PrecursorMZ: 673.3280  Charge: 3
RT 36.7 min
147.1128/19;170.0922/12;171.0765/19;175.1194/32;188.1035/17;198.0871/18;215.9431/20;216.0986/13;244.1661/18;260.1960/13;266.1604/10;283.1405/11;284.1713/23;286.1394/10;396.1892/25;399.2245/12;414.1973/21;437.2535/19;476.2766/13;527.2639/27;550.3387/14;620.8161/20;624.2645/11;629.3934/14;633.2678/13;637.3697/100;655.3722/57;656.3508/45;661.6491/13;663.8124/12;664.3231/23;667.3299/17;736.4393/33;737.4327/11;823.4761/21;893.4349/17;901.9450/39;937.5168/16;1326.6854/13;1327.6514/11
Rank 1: QSPANGHSSTNNSVSIYVR
Confidence: high
Modified residues: none | Formula: C83H132N28O31 | Theoretical neutral mass: 2016.9613 Da | Taxon: Mus musculus | Measured neutral mass: 2016.962 Da | Stretches of unproven order: Q1-S2, P3-H7, S8-N11, Y17-V18
Fragment matches:
175.1194  y1
188.1035  a2
198.0871  b2-H2O
216.0986  b2
283.1405  PAN internal
437.2535  y3
550.3387  y4
633.2678  b13-NH3++
637.3697  y5
667.3299  prec-H2O+++
736.4393  y6
823.4761  y7
893.4349  y17-NH3++
901.9450  y17++
937.5168  y8
1326.6854  y12

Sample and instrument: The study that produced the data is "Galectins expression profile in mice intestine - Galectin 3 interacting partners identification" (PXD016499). The sample comes from Mus musculus. The sample: strain: C57BL/6; material: jejunum enterocytes. Enzymatic digestion was performed using trypsin. Fragmented using HCD.